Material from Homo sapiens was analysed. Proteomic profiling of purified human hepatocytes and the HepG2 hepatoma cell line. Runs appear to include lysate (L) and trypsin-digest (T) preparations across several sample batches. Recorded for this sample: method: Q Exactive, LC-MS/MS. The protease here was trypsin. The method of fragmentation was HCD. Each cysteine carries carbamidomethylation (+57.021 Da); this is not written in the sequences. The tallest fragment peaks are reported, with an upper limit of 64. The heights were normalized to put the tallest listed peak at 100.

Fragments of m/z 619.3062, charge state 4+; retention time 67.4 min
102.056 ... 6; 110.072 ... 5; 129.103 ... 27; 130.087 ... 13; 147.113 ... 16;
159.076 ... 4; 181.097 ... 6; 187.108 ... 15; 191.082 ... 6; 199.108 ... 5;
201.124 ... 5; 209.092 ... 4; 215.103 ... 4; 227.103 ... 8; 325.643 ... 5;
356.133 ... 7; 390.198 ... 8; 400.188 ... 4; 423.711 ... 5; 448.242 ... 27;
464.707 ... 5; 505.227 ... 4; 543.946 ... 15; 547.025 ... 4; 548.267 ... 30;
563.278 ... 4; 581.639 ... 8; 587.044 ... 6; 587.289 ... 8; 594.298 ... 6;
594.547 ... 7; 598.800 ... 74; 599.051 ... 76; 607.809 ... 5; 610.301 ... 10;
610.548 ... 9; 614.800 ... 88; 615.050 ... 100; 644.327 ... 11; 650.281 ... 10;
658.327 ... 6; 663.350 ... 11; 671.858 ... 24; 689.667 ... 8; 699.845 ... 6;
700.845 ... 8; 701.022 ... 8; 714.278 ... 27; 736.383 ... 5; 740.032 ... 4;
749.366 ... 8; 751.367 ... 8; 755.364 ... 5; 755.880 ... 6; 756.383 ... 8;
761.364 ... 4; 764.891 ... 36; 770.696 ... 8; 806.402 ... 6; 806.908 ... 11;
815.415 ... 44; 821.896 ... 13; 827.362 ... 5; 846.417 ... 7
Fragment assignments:
ion	m/z
prec-17^4	615.050
prec-18^4	614.800
y14^2	815.415
y13^2	764.891
b6-18	714.278
y11^3	448.242
y1-18	129.103
y11^2	671.858
y1	147.113
y14^3	543.946
y1-17	130.087
y11-17^2	663.350
y14-17^2	806.908
b2	227.103
y15^3	581.639
y18^3	701.022
y13-17^2	756.383
y3	390.198
b14^2	806.402
y20^4	587.044
y17^3	658.327
a1	102.056
y13-18^2	755.880
y12^2	736.383
b7-18	827.362
a2	199.108
b8-18^2	464.707
b2-18	209.092
internal TG	159.076
y4	505.227
Top hit: EPM(ox)KDDITGEPLIRRSDDNEK
Match probability: 99%
Also possible: none
PTMs: oxidation on M3; Formula: C101H168N30O40S; Calculated mass: 2473.1755 Da; Bond coverage: 13 of 20; Protein: Adenylate kinase 2, mitochondrial (AK2, P54819); Residues: 161-181; Taxon: Homo sapiens; Order taken from the database: P11-R14, R15-D17, N19-E20